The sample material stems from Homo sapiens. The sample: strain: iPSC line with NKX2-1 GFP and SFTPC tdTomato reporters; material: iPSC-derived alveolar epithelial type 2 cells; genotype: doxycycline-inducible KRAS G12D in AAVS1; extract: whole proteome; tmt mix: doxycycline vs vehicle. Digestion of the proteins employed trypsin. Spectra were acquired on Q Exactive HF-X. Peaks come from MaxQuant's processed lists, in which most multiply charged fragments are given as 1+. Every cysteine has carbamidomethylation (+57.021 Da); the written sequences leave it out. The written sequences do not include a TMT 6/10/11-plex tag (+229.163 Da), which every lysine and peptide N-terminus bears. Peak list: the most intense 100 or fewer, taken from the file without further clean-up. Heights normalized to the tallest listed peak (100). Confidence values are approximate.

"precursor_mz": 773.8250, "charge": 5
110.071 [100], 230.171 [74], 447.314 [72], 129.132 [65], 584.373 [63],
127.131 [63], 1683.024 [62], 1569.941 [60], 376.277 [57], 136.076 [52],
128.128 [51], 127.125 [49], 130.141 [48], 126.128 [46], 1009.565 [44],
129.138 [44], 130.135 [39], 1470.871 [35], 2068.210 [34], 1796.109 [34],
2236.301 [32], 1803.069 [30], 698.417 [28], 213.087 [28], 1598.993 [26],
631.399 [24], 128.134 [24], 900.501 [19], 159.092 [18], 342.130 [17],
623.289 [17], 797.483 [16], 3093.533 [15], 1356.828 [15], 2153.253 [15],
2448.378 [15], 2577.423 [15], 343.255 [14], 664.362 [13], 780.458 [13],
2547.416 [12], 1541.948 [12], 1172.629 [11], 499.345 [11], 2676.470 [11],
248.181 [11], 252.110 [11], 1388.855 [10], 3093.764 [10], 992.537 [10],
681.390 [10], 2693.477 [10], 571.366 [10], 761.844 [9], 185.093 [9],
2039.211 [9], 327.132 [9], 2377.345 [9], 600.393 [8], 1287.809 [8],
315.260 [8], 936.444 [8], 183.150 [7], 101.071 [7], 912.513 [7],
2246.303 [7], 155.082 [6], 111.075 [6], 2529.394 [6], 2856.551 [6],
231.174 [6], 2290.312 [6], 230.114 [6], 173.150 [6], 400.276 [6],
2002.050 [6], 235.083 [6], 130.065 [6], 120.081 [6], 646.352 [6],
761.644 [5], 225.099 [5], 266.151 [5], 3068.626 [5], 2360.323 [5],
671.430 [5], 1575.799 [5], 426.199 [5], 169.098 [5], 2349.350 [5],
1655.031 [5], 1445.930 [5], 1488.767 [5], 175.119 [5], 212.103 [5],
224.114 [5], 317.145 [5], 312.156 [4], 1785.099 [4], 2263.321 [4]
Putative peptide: LGVTANDVKNVIIWGNHSSTQYPDVNHAK 0.99
Formula: C164[13C]12H277N44[15N]3O50
Backbone bonds with an ion: 23 of 28
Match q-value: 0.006
Species: Homo sapiens
Order not fixed by the main ion series: N6-D7, V8-K9, W14-G15, S19-Q21
What each peak is:
101.071	Q immonium
110.071	H immonium
111.075	H immonium isotope
126.128	reporter ion
127.125	reporter ion
127.131	reporter ion
128.128	reporter ion
128.134	reporter ion
129.132	reporter ion
129.138	reporter ion
130.135	reporter ion
130.141	reporter ion
136.076	Y immonium
159.092	W immonium
185.093	int(PD-CO)
212.103	int(TQ-H2O)
213.087	int(PD)
224.114	int(NH-CO)
225.099	int(HS)
230.114	int(TQ)
230.171	intact tag
231.174	intact tag isotope
252.110	int(NH)
312.156	int(PDV)
315.260	a1
317.145	int(STQ)
343.255	b1
376.277	y1
400.276	b2
426.199	int(PDVN)
447.314	y2
499.345	b3
584.373	y3
600.393	b4
671.430	b5
681.390	y4-NH3
698.417	y4
780.458	y5-NH3
797.483	y5
900.501	b7
912.513	y6
992.537	y7-NH3
1009.565	y7
1172.629	y8
1356.828	b9
1470.871	b10
1488.767	y11
1541.948	a11
1569.941	b11
1575.799	y12
1655.031	a12
1683.024	b12
1796.109	b13
2039.211	b15
2153.253	b16
2290.312	b17
2349.350	a18
2360.323	b18-NH3
2377.345	b18
2547.416	b20-H2O
2676.470	b21-NH3
2693.477	b21
2856.551	b22
3068.626	b24